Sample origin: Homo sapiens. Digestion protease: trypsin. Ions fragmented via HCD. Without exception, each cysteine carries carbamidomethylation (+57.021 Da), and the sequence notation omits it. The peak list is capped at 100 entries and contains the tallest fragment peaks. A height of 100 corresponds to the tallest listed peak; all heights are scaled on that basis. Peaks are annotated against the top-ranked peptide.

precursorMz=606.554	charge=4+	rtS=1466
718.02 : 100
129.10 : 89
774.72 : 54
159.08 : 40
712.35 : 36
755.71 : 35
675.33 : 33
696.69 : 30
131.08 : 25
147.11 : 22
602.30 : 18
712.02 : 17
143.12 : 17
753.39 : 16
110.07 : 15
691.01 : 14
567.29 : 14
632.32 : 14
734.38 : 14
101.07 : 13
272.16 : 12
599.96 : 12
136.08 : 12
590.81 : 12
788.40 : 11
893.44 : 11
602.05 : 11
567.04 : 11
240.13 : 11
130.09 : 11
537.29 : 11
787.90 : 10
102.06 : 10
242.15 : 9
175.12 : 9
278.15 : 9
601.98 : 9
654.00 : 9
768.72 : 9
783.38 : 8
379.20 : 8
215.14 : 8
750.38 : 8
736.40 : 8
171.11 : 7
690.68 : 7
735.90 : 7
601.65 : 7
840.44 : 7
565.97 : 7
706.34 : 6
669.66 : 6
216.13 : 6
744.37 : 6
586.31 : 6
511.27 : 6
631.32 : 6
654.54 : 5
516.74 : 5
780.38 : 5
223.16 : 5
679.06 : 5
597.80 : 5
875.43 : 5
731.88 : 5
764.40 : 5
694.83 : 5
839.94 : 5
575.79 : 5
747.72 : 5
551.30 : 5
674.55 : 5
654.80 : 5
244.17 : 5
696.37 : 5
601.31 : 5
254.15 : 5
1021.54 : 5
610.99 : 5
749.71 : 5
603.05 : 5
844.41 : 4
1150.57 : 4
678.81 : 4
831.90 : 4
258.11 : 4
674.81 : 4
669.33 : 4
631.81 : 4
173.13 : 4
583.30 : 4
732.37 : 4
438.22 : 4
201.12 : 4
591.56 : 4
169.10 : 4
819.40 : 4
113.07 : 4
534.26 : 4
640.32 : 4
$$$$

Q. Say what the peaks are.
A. 147.11 (y(1)); 278.15 (y(2)); 379.20 (y(3)); 254.15 (y(4)^2); 764.40 (y(6)); 893.44 (y(7)); 1021.54 (y(8)); 511.27 (y(8)^2); 1150.57 (y(9)); 575.79 (y(9)^2); 696.37 (y(11)^2); 731.88 (y(12)^2); 583.30 (y(14)^3); 632.32 (y(15)^3); 675.33 (y(16)^3); 718.02 (y(17)^3); 755.71 (y(18)^3); 567.04 (y(18)^4); 774.72 (y(19)^3); 159.08 (b(2)); 272.16 (b(3)); 516.74 (b(9)^2); 129.10 (y(1)-H2O); 130.09 (y(1)-NH3); 875.43 (y(7)-H2O); 438.22 (y(7)-H2O^2); 131.08 (a(2)); 244.17 (a(3)); 602.05 (prec-H2O^4); 602.30 (prec-NH3^4); 143.12 (int. GI-CO); 171.11 (int. GI); 242.15 (int. IQ); 258.11 (int. QE); 101.07 (immonium Q); 102.06 (immonium E); 567.29 (y(18)^4 M+1)

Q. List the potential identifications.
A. TGIQEM[Oxidation]REALQEKEEQKTMK
Posterior probability: 99%